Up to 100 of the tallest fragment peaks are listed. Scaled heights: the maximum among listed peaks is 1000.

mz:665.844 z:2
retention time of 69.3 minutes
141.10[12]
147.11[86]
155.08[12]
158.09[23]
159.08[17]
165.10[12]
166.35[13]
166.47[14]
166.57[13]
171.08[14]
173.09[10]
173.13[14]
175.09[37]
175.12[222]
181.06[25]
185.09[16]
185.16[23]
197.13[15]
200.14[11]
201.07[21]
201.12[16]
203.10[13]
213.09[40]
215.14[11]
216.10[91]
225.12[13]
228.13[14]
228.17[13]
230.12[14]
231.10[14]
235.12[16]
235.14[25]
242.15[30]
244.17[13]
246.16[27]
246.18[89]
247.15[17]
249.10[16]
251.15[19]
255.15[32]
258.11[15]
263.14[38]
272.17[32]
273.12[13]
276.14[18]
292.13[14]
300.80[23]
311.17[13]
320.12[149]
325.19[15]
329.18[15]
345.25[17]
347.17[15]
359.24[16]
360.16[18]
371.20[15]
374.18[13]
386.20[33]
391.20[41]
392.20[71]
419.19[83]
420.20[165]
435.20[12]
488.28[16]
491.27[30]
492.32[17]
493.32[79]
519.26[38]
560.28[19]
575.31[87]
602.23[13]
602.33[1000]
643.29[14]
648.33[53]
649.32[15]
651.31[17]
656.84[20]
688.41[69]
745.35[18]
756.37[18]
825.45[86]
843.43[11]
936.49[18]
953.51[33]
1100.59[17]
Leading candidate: ETFQHLSEIAR
Estimated confidence: 99%
PTMs: none
Elemental formula: C58H91N17O19
Bond coverage: 9 of 10
Measured neutral mass: 1329.673 Da
Stretches of unproven order: E1-T2
Peak labels: y1 (175.12); y2 (246.16); y3 (359.24); y4 (488.28); y5 (575.31); y6 (688.41); y7 (825.45); y8 (953.51); y9 (1100.59); b2 (231.10); b5 (643.29); b6 (756.37); y1-NH3 (158.09); y8-NH3 (936.49); b2-H2O (213.09); b3-H2O (360.16); a2 (203.10); precursor-H2O^2 (656.84)

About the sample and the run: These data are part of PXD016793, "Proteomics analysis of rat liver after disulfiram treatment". Organism(s): Rattus norvegicus. Sample details: strain: Sprague-Dawley; material: liver; treatment: disulfiram; dose: 100 mg/kg body weight; medium: standard diet; time: 12 weeks. The sample was digested using trypsin. Mass spectrometer: Q Exactive. Fragmentation method: HCD.